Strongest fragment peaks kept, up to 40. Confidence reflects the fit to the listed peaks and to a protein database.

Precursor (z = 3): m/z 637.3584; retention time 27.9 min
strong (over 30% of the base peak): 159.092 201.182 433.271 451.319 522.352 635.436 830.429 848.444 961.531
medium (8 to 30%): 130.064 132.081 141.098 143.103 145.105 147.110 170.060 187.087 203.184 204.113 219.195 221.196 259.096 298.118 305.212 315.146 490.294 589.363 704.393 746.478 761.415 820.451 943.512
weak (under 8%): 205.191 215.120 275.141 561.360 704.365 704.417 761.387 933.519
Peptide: (itraq8)-QGVDGSIWQLAK(itraq8)
Reliability: very strong, 99%
Other candidates: none
Elemental formula: C72[13C]14H140N22[15N]2O24
Intensity explained: 67%
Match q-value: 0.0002
Observed mass: 1909.053 Da
Order not fixed by the main ion series: W8-Q9
Fragment ions: 159.092 -> imm(W) | 848.444 -> b6 | 522.352 -> y2 | 961.531 -> b7 | 451.319 -> y1 | 830.429 -> b6-18 | 433.271 -> b1 | 635.436 -> y3 | 490.294 -> b2 | 589.363 -> b3 | 820.451 -> a6 | 704.393 -> b4 | 943.512 -> b7-18 | 315.146 -> internal WQ | 305.212 -> tag ion | 746.478 -> y4-17 | 761.415 -> b5 | 561.360 -> a3

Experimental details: Material from Arachis hypogaea was analysed. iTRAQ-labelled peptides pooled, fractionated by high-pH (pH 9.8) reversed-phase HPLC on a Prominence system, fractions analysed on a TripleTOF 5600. Recorded for this sample: run type: fraction series; material: shell; extract: high-pH reversed-phase peptide fraction; itraq channels: mixed treatment conditions. Protein cleavage by trypsin. Data were collected on TripleTOF 5600.